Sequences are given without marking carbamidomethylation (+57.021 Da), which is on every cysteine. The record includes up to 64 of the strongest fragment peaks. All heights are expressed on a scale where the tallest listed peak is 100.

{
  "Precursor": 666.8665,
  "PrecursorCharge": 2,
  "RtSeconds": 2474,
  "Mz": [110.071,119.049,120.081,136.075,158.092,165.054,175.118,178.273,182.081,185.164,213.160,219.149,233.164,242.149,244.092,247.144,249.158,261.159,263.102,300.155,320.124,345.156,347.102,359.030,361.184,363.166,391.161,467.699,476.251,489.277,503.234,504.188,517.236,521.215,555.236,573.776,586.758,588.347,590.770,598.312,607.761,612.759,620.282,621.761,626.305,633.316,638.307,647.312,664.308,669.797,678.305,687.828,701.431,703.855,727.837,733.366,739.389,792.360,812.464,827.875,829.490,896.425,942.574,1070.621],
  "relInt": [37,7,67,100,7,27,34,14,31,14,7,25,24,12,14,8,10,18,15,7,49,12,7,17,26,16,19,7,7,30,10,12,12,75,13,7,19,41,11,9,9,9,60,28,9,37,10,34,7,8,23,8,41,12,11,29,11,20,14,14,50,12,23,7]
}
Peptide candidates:
* FDGAIQLVSLGGR: very high, 99%
Mass error: -1.0 ppm
Bonds covered: 8 of 12
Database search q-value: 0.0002
From protein: Agrin (AGRN, O00468)
Protein positions: 1788-1800
Organism: Homo sapiens
Measured neutral mass: 1331.718 Da
Peptide ends: one end was not made by the enzyme
Identified fragments:
ion	m/z
Imm-F	120.081
y(1)-17	158.092
y(1)	175.118
int. GAI	242.149
int. DGA	244.092
b(2)	263.102
b(3)	320.124
a(4)	363.166
b(4)	391.161
y(5)	489.277
y(6)	588.347
y(7)	701.431
y(8)-17	812.464
y(8)	829.490
y(9)	942.574
y(11)	1070.621

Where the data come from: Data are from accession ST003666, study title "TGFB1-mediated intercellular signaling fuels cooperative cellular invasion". organism=Homo sapiens. Sample conditions: material: conditioned medium; strain: follower subpopulation. For digestion, trypsin was used. Instrument used: Thermo Orbitrap Fusion Lumos Tribrid. Fragmentation used: HCD.